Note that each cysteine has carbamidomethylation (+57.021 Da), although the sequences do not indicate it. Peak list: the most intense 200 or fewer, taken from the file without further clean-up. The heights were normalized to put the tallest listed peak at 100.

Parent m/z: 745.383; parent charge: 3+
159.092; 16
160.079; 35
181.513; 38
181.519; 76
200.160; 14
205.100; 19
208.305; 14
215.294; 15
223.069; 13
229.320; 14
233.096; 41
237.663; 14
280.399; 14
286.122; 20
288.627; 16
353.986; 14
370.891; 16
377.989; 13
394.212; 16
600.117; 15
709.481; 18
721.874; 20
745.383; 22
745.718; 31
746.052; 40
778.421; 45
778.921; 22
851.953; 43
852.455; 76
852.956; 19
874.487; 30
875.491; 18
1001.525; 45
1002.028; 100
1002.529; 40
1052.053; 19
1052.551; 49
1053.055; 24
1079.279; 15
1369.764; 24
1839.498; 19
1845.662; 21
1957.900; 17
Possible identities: {"MTADLFIERPADPVTWMIK": "probable, 90%"}
Modifications: none
Molecular formula: C102H160N24O28S2
Calculated monoisotopic mass: 2233.1275 Da
Matched intensity: 56%
Cleavages seen: 6 of 18
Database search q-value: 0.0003
Protein: Uncharacterized protein (CHLRE_12g495550v5, A8JDM3)
Position in protein: 40-58
Ions assigned: 159.092 imm. W; 205.100 a2+; 233.096 b2+; 286.122 b3-H2O+; 721.874 y12++; 745.383 p+++; 745.718 p+++ iso1; 746.052 p+++ iso2; 778.421 y13++; 778.921 y13++ iso1; 851.953 y14++; 852.455 y14++ iso1; 852.956 y14++ iso2; 874.487 y7+; 875.491 y7+ iso1; 1001.525 y17++; 1002.028 y17++ iso1; 1002.529 y17++ iso2; 1052.053 y18++

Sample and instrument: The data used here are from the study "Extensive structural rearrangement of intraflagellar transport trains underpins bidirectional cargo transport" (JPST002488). The biological source of the sample is Chlamydomonas reinhardtii. Proteolysis: trypsin. Run on Orbitrap Eclipse.